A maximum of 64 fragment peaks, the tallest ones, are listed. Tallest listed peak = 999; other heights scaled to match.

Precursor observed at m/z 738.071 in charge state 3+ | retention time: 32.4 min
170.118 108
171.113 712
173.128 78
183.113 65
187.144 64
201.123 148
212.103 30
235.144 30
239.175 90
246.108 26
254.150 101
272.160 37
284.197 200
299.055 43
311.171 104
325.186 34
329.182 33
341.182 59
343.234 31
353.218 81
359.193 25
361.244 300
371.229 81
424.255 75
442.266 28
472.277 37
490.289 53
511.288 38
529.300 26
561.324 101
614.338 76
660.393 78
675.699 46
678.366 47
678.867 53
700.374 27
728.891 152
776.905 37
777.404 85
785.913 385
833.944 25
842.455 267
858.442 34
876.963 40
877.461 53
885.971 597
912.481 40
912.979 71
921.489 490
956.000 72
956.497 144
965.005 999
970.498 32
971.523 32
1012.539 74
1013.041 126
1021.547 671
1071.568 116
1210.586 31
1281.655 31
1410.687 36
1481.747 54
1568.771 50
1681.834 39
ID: AVLSASLNTQRPNAEVAEK(hib)K [0.80]; AVLSASLNTQRPNAEVAEKK(hib) [0.10]
Precursor neutral mass: 2211.191 Da
Fragment assignments (top candidate): 361.244 y2; 490.289 y3; 561.324 y4; 660.393 y5; 1071.568 y9; 614.338 y10(2+); 678.366 y11(2+); 728.891 y12(2+); 785.913 y13(2+); 842.455 y14(2+); 885.971 y15(2+); 921.489 y16(2+); 965.005 y17(2+); 1021.547 y18(2+); 171.113 b2; 284.197 b3; 371.229 b4; 442.266 b5; 529.300 b6; 776.905 b15(2+); 343.234 y2-H2O; 472.277 y3-H2O; 272.160 y4-H2O(2+); 956.497 y8-H2O; 777.404 y13-NH3(2+); 833.944 y14-NH3(2+); 876.963 y15-H2O(2+); 877.461 y15-NH3(2+); 912.481 y16-H2O(2+); 912.979 y16-NH3(2+); 956.000 y17-H2O(2+); 1012.539 y18-H2O(2+); 1013.041 y18-NH3(2+); 353.218 b4-H2O; 424.255 b5-H2O; 511.288 b6-H2O; 173.128 LS-CO internal; 183.113 LS-H2O internal; 201.123 LS internal; 212.103 PN internal; 246.108 SAS internal; 311.171 LNT-H2O internal; 329.182 LNT internal; 359.193 LSAS internal; 678.867 y11(2+)+i

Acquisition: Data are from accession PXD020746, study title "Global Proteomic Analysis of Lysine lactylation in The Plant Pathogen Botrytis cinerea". Sample conditions: organism: Botrytis cinerea; strain: B05.10; material: mycelium; genotype: wild type; medium: YEPD; extract: anti-lactyllysine enriched tryptic peptides. Cleavage enzyme: trypsin. Precursors were fragmented using HCD; instrument: Q Exactive HF.